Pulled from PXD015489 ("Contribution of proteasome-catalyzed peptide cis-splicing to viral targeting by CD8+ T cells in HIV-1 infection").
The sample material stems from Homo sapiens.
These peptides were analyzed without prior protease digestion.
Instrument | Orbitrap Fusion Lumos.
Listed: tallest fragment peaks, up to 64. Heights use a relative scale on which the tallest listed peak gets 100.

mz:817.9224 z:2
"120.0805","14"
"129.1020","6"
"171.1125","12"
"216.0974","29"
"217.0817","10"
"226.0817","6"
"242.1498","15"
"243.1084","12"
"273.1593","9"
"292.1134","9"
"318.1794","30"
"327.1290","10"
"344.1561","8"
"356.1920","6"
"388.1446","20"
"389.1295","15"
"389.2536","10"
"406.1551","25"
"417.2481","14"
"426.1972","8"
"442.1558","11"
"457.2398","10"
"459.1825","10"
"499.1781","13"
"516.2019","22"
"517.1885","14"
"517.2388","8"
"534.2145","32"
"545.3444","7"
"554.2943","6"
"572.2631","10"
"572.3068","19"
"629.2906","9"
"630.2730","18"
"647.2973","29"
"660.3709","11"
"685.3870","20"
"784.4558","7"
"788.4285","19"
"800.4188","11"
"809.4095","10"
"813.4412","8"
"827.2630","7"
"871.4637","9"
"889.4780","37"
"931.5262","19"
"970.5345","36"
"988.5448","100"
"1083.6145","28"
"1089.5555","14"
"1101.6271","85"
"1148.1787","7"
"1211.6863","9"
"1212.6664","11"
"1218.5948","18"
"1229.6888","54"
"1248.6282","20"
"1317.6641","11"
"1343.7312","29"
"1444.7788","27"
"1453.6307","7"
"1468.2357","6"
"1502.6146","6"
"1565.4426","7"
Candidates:
#1 VAFVKDQTVIQNTDG, probability 99%
Molecular formula: C71H115N19O25
Calculated monoisotopic mass: 1633.8312 Da
Error: -0.6 ppm
Residues whose order the peaks leave open: V1-A2, D14-G15
Fragment annotation:
mz,ion
988.5448,b(9)
1101.6271,b(10)
1229.6888,b(11)
889.4780,b(8)
970.5345,b(9)-H2O
534.2145,y(5)
318.1794,b(3)
216.0974,NT internal
647.2973,y(6)
1343.7312,b(12)
1083.6145,b(10)-H2O
1444.7788,b(13)
406.1551,y(4)
516.2019,y(5)-H2O
388.1446,y(4)-H2O
788.4285,b(7)
630.2730,y(6)-NH3
1218.5948,y(11)
242.1498,IQ internal
389.1295,y(4)-NH3
417.2481,b(4)
517.1885,y(5)-NH3
120.0805,imm(F)
171.1125,b(2)
243.1084,QN internal
660.3709,b(6)
1212.6664,b(11)-NH3
1317.6641,y(12)
389.2536,a(4)
217.0817,TD internal
457.2398,IQNT internal
459.1825,QNTD internal
809.4095,p-NH3(2+)
1211.6863,b(11)-H2O
871.4637,b(8)-H2O
292.1134,y(3)
629.2906,y(6)-H2O
344.1561,QNT internal
545.3444,b(5)
356.1920,IQN internal